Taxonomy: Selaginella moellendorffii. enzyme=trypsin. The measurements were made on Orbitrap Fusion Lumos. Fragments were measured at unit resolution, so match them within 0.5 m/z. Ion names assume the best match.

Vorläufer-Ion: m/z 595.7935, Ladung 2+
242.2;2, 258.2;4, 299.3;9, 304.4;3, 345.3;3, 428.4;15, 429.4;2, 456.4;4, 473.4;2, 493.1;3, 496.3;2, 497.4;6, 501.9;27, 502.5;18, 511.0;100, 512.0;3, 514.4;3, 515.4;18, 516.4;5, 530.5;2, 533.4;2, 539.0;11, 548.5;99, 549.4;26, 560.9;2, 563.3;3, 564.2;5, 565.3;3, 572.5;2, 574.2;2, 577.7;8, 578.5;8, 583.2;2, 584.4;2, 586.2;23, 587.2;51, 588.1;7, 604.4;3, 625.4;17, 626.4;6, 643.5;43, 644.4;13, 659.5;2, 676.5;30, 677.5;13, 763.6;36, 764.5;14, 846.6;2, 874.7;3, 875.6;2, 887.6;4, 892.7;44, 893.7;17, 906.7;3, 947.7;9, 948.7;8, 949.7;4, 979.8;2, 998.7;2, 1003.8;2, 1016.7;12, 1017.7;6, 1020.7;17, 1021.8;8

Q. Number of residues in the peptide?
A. 10 residues in total.

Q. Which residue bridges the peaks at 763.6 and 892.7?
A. The separation is 129.1, consistent with glutamate (E) at residue mass 129.0.

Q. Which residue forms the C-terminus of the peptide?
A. That is arginine (R).

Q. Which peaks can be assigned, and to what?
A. 304.4 = y2 +ER; 548.5 = y4 +PF; 676.5 = y5 +Q; 763.6 = y6 +S; 892.7 = y7 +E; 1020.7 = y8 +Q; 511.0 = y8^2; 299.3 = b3 +AVQ; 428.4 = b4 +E; 515.4 = b5 +S; 643.5 = b6 +Q; 887.6 = b8 +PF; 1016.7 = b9 +E; 530.5 = y4-18; 874.7 = y7-18; 501.9 = y8-18^2; 497.4 = b5-18; 625.4 = b6-18; 587.2 = parent-18^2; 429.4 = b4+i; 516.4 = b5+i; 549.4 = y4+i; 644.4 = b6+i; 677.5 = y5+i; 764.5 = y6+i; 893.7 = y7+i; 1017.7 = b9+i; 1021.8 = y8+i

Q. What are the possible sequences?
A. AVQESQPFER, probability 99%

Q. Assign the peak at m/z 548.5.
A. m/z 548.5 = y4; the last 4 residues (PFER), charge 1+.

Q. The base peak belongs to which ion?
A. The peak at m/z 511.0 belongs to y8^2, i.e. the last 8 residues (QESQPFER), charge 2+.